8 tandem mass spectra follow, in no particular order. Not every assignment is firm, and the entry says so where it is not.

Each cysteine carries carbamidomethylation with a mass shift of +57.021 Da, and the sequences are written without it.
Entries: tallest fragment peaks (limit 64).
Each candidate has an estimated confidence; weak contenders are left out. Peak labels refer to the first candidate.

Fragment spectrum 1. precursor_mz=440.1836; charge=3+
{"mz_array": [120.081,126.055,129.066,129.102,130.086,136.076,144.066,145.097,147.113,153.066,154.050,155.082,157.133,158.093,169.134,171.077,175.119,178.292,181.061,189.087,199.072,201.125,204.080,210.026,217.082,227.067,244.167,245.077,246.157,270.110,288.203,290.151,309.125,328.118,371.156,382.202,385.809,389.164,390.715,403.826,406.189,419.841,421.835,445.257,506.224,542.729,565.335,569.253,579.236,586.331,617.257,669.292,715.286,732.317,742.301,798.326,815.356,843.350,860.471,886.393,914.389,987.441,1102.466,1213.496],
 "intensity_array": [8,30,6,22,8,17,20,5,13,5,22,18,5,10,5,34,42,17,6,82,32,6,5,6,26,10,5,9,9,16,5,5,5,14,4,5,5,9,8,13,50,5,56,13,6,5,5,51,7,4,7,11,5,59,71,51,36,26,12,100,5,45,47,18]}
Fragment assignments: 175.119 is y1 +R, 246.157 is y2 +A, 406.189 is y3 +C, 569.253 is y4 +Y, 732.317 is y5 +Y, 815.356 is y6 +T(-18.01), 886.393 is y7 +A, 987.441 is y8 +T, 1102.466 is y9 +D, 217.082 is b2 +SE, 158.093 is y1-NH3, 389.164 is y3-NH3, 715.286 is y5-NH3, 798.326 is y6-NH3, 542.729 is y9-H2O^2, 1213.496 is y10-H2O, 199.072 is b2-H2O, 189.087 is a2, 155.082 is internal-AT(-18.01), 227.067 is internal-ED-H2O, 245.077 is internal-ED, 371.156 is internal-DTAT(-18.01), 136.076 is immonium Y
Candidate: SEDTAT(-18.01)YYCAR, 0.90
PTMs: dehydration on T6
Error: -0.5 ppm

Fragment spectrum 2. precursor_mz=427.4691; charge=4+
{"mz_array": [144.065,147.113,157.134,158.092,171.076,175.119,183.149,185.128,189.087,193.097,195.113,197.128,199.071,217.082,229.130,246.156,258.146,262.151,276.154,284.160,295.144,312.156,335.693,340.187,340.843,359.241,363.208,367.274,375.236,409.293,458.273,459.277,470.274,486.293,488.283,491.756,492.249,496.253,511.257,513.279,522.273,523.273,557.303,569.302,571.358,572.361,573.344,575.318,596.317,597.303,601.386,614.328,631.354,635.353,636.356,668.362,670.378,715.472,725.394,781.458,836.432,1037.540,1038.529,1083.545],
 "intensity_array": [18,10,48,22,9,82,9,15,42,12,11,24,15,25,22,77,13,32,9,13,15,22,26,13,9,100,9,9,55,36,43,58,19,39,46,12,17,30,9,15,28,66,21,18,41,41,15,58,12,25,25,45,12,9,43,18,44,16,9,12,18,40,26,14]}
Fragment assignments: 175.119 is y1 +R, 246.156 is y2 +A, 359.241 is y3 +L, 488.283 is y4 +E, 575.318 is y5 +S, 597.303 is y10^2, 513.279 is b4, 614.328 is b5 +T, 511.257 is b13^3, 158.092 is y1-NH3, 229.130 is y2-NH3, 470.274 is y4-H2O, 557.303 is y5-H2O, 496.253 is b4-NH3, 596.317 is b5-H2O, 725.394 is b6-NH3, 363.208 is b6-NH3^2, 491.756 is b8-H2O^2, 492.249 is b8-NH3^2
Candidate: QLRDTKEEMSELAR selected as M+1, 0.99
PTMs: none
From protein: Unconventional myosin-XVIIIa (Myo18a, Q9JMH9)
Protein positions: 1875-1888
Organism: Mus musculus

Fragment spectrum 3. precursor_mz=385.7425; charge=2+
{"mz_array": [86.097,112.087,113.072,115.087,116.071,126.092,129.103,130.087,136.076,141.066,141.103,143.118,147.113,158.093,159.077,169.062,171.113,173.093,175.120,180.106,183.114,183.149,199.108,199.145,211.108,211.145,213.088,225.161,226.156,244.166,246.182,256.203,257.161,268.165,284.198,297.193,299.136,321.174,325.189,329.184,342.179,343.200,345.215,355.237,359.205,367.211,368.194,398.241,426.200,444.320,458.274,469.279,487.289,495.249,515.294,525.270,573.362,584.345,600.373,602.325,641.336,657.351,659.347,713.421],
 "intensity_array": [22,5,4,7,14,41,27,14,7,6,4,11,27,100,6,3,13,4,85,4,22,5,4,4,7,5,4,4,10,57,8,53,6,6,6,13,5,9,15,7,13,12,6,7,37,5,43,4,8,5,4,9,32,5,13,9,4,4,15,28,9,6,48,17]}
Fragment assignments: 147.113 is y1 +K, 244.166 is y2 +P, 345.215 is y3 +T, 487.289 is y5 +AA, 600.373 is y6 +L, 284.198 is b2 +K(+42.01)L, 355.237 is b3 +A, 129.103 is y1-H2O, 130.087 is y1-NH3, 226.156 is y2-H2O, 398.241 is y4-H2O, 469.279 is y5-H2O, 143.118 is a1, 256.203 is a2, 86.097 is immonium L/I, 126.092 is immonium K(ac)-NH3
Candidate: K(+42.01)LAATPK, 0.90
PTMs: acetylation on K1
Error: +0.9 ppm
From protein: Histone H1.0 (H1-0, P07305)
Protein positions: 149-155
Organism: Homo sapiens

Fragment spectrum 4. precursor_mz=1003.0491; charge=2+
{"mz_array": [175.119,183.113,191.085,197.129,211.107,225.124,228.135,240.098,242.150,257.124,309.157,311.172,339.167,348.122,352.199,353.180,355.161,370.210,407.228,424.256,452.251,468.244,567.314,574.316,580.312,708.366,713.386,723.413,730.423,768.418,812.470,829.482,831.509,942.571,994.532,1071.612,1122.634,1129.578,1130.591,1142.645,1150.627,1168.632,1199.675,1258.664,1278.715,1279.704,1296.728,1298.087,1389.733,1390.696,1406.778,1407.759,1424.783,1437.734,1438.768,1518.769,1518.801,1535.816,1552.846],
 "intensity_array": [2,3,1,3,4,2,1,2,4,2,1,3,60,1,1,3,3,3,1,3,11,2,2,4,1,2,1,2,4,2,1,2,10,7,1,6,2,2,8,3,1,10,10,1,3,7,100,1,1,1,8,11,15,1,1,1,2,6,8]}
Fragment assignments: nothing assigned
Candidate: no confident match

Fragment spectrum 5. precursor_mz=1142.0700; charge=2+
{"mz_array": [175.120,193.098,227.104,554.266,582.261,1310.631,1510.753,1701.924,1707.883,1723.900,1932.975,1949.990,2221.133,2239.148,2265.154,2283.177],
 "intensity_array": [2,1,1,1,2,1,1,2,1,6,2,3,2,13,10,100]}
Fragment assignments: 175.120 is y1 +R, 1701.924 is y16, 1949.990 is y18 +PE(+21.98), 582.261 is b5, 1932.975 is y18-NH3, 193.098 is a2
Candidate: GYLPEPVTVTWNSGTLTNGVR with a sodium ion in place of a proton (+21.982 Da) (unlocalised), 0.25

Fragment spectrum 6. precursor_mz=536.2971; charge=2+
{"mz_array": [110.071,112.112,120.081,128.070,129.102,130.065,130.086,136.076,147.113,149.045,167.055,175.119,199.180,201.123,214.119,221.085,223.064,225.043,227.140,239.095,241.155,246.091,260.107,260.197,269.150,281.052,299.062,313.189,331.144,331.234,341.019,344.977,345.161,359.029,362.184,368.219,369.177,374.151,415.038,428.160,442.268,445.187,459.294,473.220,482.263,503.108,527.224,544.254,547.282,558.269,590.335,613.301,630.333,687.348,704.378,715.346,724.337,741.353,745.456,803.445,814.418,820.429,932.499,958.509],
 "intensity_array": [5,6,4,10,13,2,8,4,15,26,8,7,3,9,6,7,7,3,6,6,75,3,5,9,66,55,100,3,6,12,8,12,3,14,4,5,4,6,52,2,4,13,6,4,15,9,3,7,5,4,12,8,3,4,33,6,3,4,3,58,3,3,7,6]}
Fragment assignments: 147.113 is y1 +K, 260.197 is y2 +L, 331.234 is y3 +A, 459.294 is y4 +Q, 590.335 is y5 +M, 704.378 is y6 +N, 803.445 is y7 +V, 269.150 is b2 +(+26.02)-LE, 368.219 is b3 +V, 482.263 is b4 +N, 613.301 is b5 +M, 129.102 is y1-H2O, 130.086 is y1-NH3, 442.268 is y4-NH3, 687.348 is y6-NH3, 724.337 is b6-NH3, 112.112 is a1, 241.155 is a2, 214.119 is internal-VN, 246.091 is internal-NM, 260.107 is internal-MQ, 313.189 is internal-QAL, 331.144 is internal-MQA, 345.161 is internal-VNM, 374.151 is internal-NMQ, 445.187 is internal-NMQA, 473.220 is internal-VNMQ
Candidate: (+26.02)-LEVNMQALK, 0.85
PTMs: an acetaldehyde adduct on the N-terminus
Error: +0.2 ppm

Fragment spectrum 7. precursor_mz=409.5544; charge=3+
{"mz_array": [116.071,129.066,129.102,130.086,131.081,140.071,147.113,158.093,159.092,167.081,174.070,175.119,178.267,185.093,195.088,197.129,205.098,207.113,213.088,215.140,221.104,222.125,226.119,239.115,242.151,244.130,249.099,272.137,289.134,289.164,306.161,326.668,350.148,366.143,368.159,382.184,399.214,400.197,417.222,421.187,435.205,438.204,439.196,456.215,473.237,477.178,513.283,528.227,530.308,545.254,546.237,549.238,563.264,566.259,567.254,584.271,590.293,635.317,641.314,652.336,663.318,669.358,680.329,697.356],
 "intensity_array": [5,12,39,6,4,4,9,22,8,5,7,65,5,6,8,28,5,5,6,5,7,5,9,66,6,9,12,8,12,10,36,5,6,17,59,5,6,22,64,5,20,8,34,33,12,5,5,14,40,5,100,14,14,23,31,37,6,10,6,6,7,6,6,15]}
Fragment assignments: 175.119 is y1 +R, 289.164 is y2 +N, 417.222 is y3 +Q, 530.308 is y4 +L, 213.088 is b2 +ET(-18.01), 456.215 is b4 +DK, 584.271 is b5 +Q, 697.356 is b6 +I, 158.093 is y1-NH3, 272.137 is y2-NH3, 399.214 is y3-H2O, 400.197 is y3-NH3, 513.283 is y4-NH3, 438.204 is b4-H2O, 566.259 is b5-H2O, 680.329 is b6-NH3, 185.093 is a2, 669.358 is a6
Candidate: ET(-18.01)DKQILQNR, 0.30; or ETD(-18.01)KQILQNR, 0.30; or E(-18.01)TDKQILQNR, 0.25
Same sequence; the site is what is uncertain.

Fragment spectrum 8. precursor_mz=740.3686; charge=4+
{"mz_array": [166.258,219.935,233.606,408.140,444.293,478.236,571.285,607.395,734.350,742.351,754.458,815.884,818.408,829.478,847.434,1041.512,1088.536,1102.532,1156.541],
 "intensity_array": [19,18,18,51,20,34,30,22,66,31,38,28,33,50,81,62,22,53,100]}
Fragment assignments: 571.285 is y5, 734.350 is y6 +Y, 847.434 is y7 +L, 1041.512 is y9 +GH, 1156.541 is y10 +D, 742.351 is y13^2 +NNV, 815.884 is y14^2 +F, 818.408 is b7, 478.236 is b8^2 +H, 1102.532 is b9 +F
Candidate: VDDKVNFHFILFNNVDGHLYELD(-18.01)GR, 0.20; or VDDKVNFHFILFNNVDGHLYE(-18.01)LDGR, 0.20
Same sequence; the site is what is uncertain.

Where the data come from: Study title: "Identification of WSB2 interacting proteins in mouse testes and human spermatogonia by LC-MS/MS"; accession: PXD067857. The study's record names Homo sapiens and Mus musculus. Digestion was done with trypsin. The experiment used Orbitrap Fusion Lumos as its mass spectrometer. Fragment peaks have been charge-reduced to 1+ wherever their charge could be determined.